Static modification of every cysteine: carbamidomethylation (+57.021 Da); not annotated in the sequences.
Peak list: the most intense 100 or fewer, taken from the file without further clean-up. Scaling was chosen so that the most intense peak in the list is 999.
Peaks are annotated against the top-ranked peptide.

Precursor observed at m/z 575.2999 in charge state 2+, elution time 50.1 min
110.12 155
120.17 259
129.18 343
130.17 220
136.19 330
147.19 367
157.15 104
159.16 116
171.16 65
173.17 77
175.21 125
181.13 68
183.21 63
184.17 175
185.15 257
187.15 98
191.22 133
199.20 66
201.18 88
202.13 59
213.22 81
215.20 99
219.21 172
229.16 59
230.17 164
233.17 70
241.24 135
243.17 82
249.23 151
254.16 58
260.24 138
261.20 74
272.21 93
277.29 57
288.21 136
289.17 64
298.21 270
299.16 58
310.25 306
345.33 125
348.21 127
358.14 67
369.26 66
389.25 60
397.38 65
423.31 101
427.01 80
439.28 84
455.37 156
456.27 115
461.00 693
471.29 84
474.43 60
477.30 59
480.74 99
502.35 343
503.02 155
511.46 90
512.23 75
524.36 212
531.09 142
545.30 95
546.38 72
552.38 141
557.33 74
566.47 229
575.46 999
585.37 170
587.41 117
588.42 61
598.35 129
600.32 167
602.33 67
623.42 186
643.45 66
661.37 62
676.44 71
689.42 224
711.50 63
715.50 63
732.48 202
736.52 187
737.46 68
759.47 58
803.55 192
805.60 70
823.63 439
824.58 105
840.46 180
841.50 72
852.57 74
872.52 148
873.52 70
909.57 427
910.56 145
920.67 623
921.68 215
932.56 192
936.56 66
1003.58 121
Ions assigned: y1 +K at 147.19 | y2 +Y at 310.25 | y3 +E at 439.28 | y4 +L at 552.38 | y5 +H at 689.42 | y6 +Y at 852.57 | y7 +G at 909.57 | b2 +[Formyl]-VI at 241.24 | b3 +G at 298.21 | b5 +YH at 598.35 | b6 +L at 711.50 | b7 +E at 840.46 | b8 +Y at 1003.58 | b8++ at 502.35 | y1-H2O at 129.18 | a2 at 213.22 | prec-H2O++ at 566.47 | immonium H at 110.12 | immonium Y at 136.19 | b7 13C at 841.50 | y7 13C at 910.56
Assignment: [Formyl]-VIGYHLEYK
Reliability: 90%
Runners-up: nothing close
Share of listed intensity explained: 28%
Backbone bonds with an ion: 7 of 8
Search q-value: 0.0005
Protein: Titin (TTN, Q8WZ42)
Protein's organism: Homo sapiens
Precursor neutral mass: 1148.585 Da

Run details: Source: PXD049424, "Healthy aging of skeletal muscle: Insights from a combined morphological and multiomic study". organism=Homo sapiens. The enzyme used for digestion was trypsin. Setup: Orbitrap Fusion Lumos, HCD. The fragment scans are low resolution (about ±0.5 m/z).